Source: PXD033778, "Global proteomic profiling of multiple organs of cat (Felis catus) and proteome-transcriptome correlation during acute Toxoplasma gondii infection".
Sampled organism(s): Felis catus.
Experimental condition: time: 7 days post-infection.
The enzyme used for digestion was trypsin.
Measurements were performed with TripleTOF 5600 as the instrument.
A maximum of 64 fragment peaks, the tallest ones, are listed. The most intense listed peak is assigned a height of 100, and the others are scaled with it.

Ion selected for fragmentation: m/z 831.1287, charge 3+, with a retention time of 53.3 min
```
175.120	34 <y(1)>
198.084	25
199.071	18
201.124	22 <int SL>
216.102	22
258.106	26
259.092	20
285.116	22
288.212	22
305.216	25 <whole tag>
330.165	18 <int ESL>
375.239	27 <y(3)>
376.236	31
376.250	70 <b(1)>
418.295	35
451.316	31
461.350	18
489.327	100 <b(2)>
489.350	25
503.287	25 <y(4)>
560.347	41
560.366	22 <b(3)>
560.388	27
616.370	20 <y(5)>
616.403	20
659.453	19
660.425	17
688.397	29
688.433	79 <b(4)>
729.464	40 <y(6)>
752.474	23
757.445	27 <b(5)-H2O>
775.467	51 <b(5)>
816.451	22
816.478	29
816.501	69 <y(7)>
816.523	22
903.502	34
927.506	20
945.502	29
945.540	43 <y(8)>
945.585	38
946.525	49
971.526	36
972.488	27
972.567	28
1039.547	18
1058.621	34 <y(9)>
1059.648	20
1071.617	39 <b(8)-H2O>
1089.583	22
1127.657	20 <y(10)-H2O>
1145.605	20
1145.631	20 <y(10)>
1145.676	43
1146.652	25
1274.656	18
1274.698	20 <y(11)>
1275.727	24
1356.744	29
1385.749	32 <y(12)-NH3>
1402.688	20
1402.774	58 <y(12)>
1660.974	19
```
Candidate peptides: {"[iTRAQ8plex]-AIAQSQSVQESLESLLQSIR": 0.99}
PTMs: an iTRAQ 8-plex tag on the N-terminus
Elemental formula: C99[13C]7H183N30[15N]O37
Mass error: +1.9 ppm
Intensity explained: 46%
Bonds covered: 16 of 19
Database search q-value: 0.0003
Protein's organism: Felis catus
Residues whose order the peaks leave open: Q6-V8, S18-I19